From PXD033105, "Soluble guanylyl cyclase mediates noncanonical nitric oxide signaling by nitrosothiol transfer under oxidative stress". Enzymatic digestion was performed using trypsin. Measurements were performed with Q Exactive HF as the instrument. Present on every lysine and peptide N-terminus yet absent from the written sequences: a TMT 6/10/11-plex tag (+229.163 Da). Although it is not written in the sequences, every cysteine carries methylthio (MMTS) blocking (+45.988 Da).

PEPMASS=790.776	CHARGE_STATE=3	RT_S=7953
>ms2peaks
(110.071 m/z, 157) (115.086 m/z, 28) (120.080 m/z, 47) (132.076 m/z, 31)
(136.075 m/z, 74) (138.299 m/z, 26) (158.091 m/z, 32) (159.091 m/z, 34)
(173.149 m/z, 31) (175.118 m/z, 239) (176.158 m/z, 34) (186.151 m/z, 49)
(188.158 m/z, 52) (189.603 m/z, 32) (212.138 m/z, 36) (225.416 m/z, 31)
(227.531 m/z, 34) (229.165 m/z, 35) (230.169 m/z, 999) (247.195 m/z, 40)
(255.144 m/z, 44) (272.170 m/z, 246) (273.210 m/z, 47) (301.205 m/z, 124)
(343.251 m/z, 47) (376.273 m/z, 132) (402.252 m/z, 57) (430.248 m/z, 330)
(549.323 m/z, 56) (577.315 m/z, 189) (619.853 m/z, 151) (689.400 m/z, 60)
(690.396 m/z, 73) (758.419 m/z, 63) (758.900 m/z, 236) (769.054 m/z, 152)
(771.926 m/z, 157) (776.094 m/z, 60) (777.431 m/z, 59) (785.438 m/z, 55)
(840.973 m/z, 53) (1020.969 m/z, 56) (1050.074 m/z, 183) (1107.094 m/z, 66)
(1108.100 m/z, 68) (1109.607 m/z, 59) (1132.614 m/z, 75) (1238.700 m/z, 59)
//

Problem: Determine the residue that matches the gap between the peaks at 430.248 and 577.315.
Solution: Peak-to-peak difference 147.067; matches phenylalanine (F), residue mass 147.068.

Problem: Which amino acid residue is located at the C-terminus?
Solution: R, arginine.

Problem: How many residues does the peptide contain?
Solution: The peptide is 17 residues long.

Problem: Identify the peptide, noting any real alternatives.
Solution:
#1 AEFLSLNQPPKGTQEPR: 99%

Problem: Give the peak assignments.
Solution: whole tag (230.17), b2 (430.25), y2 (272.17), y1 (175.12), b3 (577.32), b15(2+) (1050.07), y9(2+) (619.85), b1 (301.21), b8 (1132.61), b4 (690.40), b5 (777.43), y9 (1238.70), a2 (402.25), a3 (549.32), a1 (273.21), imm. F (120.08), y2-NH3 (255.14), y1-NH3 (158.09)

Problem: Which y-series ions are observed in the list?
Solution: y1, y2 and y9.

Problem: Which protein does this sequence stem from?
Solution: Inactive phospholipid phosphatase 7 (Plpp7, Q91WB2, Mus musculus), residues 20 to 36 (shared; other genes: 2).

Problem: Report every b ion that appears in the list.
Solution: b1, b2, b3, b4, b5, b8 and b15.

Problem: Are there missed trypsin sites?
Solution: 1 (after K11).